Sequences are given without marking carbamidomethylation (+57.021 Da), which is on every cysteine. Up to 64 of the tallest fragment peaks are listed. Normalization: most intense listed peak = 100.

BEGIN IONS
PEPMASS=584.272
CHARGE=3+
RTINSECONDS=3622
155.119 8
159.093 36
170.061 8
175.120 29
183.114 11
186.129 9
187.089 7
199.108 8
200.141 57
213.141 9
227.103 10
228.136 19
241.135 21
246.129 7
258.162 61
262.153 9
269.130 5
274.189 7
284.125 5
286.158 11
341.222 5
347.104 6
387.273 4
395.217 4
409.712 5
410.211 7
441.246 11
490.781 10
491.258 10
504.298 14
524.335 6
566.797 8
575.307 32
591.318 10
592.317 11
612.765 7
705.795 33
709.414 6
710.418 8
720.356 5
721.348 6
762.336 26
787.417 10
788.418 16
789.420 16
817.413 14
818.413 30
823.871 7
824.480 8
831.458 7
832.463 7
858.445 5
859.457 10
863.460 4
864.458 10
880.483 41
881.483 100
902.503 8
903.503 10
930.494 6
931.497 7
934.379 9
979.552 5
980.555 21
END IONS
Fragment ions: {"175.120": "y1 +R", "491.258": "y3 +CR", "246.129": "y3^2", "612.765": "y9^2", "705.795": "y11^2 +GE", "762.336": "y12^2 +I", "228.136": "b2 +NL", "341.222": "b3 +I", "934.379": "y7-NH3", "200.141": "a2", "347.104": "internal-GEC"}
Sequence: NLIGECISEEDCRR [0.90]
Modifications: only the fixed ones | Formula: C68H115N23O27S2 | Theoretical neutral mass: 1749.7774 Da | Intensity explained: 22% | Measured neutral mass: 1749.794 Da | Order not shown by the fragments: N1-L2, G4-E5, C6-D11, C12-R13

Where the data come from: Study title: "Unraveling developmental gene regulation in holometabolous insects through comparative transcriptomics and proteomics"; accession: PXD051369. Sample source (organism): Bombyx mori. Proteolysis: trypsin. Fragmentation was carried out by HCD, with Orbitrap Exploris 480 as the instrument.